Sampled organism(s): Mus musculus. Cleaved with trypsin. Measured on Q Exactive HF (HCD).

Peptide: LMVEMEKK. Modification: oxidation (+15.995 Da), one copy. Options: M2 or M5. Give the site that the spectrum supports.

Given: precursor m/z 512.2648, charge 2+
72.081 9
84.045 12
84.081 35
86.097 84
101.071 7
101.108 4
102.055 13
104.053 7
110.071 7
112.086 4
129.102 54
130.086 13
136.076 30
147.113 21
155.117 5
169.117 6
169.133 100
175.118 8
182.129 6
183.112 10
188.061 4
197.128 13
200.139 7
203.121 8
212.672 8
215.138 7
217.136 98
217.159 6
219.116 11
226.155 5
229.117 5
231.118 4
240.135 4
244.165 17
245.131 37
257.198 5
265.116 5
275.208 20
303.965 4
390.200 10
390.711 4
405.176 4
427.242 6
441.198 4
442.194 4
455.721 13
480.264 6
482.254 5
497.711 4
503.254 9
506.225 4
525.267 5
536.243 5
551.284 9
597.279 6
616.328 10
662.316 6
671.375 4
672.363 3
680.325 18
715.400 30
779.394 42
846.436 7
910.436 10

Site = M5; peptide = LMVEM[Oxidation]EKK. Take b2 at 245.131, y5 at 680.325 and y6 at 779.394: this evidence fits M5 and not M2.

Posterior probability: 0.99
Fragment annotation:
- y1, 147.113
- y2, 275.208
- y4, 551.284
- y5, 680.325
- y6, 779.394
- y6²⁺, 390.200
- y7, 910.436
- y7²⁺, 455.721
- b2, 245.131
- y1-H2O, 129.102
- y1-NH3, 130.086
- y2-H2O, 257.198
- y5-CH4SO, 616.328
- y5-H2O, 662.316
- y6-CH4SO, 715.400
- y7-CH4SO, 846.436
- a2, 217.136
- precursor-CH4SO²⁺, 480.264
- precursor-H2O²⁺, 503.254
- internal-VE, 229.117
- internal-M[Oxidation]EK, 405.176
- imm(V), 72.081
- imm(E-H2O), 84.045
- imm(K-NH3), 84.081
- imm(L/I), 86.097
- imm(K), 101.108
- imm(E), 102.055
- imm(M), 104.053